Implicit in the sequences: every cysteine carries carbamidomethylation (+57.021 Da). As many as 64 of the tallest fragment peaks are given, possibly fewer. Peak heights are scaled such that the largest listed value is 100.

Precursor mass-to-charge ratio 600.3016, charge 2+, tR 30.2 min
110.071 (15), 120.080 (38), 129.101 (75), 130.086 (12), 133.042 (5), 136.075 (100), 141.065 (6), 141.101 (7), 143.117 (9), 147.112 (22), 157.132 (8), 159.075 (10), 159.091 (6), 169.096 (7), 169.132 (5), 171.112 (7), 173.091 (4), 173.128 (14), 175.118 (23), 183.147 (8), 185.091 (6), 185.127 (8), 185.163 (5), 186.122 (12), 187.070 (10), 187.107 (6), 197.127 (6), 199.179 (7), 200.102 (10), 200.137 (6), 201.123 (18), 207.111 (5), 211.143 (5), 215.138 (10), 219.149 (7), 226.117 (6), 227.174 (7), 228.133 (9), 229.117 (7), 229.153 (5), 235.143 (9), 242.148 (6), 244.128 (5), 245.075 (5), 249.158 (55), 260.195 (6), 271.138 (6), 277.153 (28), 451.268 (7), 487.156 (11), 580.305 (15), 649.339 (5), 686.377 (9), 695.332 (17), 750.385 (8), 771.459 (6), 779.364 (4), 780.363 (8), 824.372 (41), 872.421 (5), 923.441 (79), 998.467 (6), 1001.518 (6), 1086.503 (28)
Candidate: IYVEDEYIR, firm, 99%
Modified residues: none | Calculated mass: 1198.5870 Da | Precursor mass error: +1.4 ppm | Explained intensity: 47% | Bond coverage: 7 of 8 | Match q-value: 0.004 | Neutral mass: 1198.589 Da | Order not shown by the fragments: Y7-I8
Peaks accounted for:
110.071 15 none
120.080 38 none
129.101 75 none
130.086 12 none
133.042 5 none
136.075 100 imm. Y
141.065 6 none
141.101 7 none
143.117 9 none
147.112 22 none
157.132 8 none
159.075 10 none
159.091 6 none
169.096 7 none
169.132 5 none
171.112 7 none
173.091 4 none
173.128 14 none
175.118 23 y1
183.147 8 none
185.091 6 none
185.127 8 none
185.163 5 none
186.122 12 none
187.070 10 none
187.107 6 none
197.127 6 none
199.179 7 none
200.102 10 none
200.137 6 none
201.123 18 VE-CO internal
207.111 5 none
211.143 5 none
215.138 10 none
219.149 7 none
226.117 6 none
227.174 7 none
228.133 9 none
229.117 7 VE internal
229.153 5 none
235.143 9 none
242.148 6 none
244.128 5 none
245.075 5 ED internal
249.158 55 a2
260.195 6 none
271.138 6 none
277.153 28 b2
451.268 7 y3
487.156 11 none
580.305 15 y4
649.339 5 none
686.377 9 none
695.332 17 y5
750.385 8 none
771.459 6 none
779.364 4 none
780.363 8 none
824.372 41 y6
872.421 5 none
923.441 79 y7
998.467 6 none
1001.518 6 none
1086.503 28 y8

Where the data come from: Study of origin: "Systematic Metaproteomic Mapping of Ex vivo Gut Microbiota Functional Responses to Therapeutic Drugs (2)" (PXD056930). Experimental condition: organism: human gut metagenome; material: feces (ex vivo cultured gut microbiota). The enzyme used for digestion was trypsin. Instrument used: Orbitrap Exploris 480. Fragmentation used: HCD.